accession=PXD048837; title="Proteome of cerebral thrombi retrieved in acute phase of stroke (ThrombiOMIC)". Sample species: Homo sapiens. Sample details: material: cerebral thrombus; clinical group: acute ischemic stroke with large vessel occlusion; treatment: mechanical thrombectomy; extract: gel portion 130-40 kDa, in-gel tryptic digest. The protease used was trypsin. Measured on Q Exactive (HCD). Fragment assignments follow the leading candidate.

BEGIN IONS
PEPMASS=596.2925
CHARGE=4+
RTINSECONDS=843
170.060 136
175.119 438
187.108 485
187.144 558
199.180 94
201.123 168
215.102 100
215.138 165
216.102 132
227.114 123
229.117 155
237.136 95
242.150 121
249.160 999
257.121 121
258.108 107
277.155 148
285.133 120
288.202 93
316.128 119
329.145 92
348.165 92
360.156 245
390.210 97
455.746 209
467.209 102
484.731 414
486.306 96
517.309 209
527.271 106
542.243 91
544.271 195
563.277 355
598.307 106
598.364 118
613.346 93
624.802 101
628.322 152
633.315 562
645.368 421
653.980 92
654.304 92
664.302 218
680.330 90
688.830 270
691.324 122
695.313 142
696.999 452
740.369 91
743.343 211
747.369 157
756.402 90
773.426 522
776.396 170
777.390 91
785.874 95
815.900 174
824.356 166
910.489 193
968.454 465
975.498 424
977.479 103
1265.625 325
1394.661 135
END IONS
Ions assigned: 249.160 is a2, 633.315 is y10++, 773.426 is y6, 175.119 is y1, 645.368 is y5, 1265.625 is y10, 688.830 is y11-H2O++, 517.309 is y4, 455.746 is y7++, 544.271 is y13+++, 910.489 is y7, 815.900 is y13++, 747.369 is y12++, 277.155 is b2, 1394.661 is y11, 624.802 is y10-NH3++, 329.145 is QEA internal, 740.369 is y18+++, 756.402 is y6-NH3
Peptide: YLQEAFHVEPEEHQQTLQR (0.99)
Mods: none; Molecular formula: C105H156N30O34; Bonds covered: 11 of 18; Source protein: Protein unc-13 homolog D (UNC13D, Q70J99); Protein positions: 84-102; Species: Homo sapiens